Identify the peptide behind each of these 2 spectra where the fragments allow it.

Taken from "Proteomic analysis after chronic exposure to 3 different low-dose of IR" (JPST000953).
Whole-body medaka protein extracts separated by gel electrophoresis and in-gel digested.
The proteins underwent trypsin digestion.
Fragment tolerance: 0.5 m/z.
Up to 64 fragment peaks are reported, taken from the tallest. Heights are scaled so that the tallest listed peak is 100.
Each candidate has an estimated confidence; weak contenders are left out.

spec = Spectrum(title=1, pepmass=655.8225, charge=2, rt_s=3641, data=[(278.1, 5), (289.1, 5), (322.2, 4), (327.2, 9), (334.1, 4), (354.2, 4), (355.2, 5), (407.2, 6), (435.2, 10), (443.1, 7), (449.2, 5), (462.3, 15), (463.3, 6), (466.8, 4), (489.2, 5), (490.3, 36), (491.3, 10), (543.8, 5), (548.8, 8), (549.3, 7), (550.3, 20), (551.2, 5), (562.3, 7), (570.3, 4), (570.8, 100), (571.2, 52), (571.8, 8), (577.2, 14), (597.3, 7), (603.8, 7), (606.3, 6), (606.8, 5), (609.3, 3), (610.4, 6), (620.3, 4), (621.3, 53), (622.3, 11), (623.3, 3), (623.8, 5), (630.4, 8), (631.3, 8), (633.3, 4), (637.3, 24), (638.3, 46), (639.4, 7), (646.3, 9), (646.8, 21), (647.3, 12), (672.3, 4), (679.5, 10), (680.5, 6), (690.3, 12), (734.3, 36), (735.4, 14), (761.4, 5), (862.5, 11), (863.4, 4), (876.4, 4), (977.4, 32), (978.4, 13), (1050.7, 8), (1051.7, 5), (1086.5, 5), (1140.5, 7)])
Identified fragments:
322.2	y2
334.1	b3
435.2	y3
449.2	b4
489.2	y8^2
549.3	a5
550.3	y4
551.2	y4 isotope
570.8	y9^2
577.2	b5
606.3	y10^2
621.3	y5
622.3	y5 isotope
646.8	parent-H2O^2
672.3	b6-H2O
690.3	b6
734.3	y6
735.4	y6 isotope
761.4	b7
862.5	y7
863.4	y7 isotope
876.4	b8
977.4	y8
978.4	y8 isotope
1140.5	y9
Proposed sequence: VAYN(deam)QIADIM(ox)R (0.90) or VAYNQ(deam)IADIM(ox)R (0.05)
Cleavages seen: 9 of 10

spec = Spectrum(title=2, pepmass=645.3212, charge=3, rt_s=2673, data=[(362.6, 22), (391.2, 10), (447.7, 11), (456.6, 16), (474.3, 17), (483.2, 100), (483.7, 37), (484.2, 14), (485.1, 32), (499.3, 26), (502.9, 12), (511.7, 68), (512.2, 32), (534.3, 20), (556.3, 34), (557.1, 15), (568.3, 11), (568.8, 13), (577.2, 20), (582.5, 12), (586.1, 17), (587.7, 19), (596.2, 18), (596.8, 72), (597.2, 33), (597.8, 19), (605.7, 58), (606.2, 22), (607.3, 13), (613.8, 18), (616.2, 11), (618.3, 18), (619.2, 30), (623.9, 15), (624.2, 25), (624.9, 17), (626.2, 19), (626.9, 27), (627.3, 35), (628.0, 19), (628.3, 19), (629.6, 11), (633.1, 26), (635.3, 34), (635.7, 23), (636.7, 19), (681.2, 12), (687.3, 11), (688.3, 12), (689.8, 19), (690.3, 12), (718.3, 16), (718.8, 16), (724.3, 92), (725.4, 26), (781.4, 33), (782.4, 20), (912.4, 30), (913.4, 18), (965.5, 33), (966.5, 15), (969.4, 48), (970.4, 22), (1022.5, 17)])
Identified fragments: none made
Proposed sequence: unassigned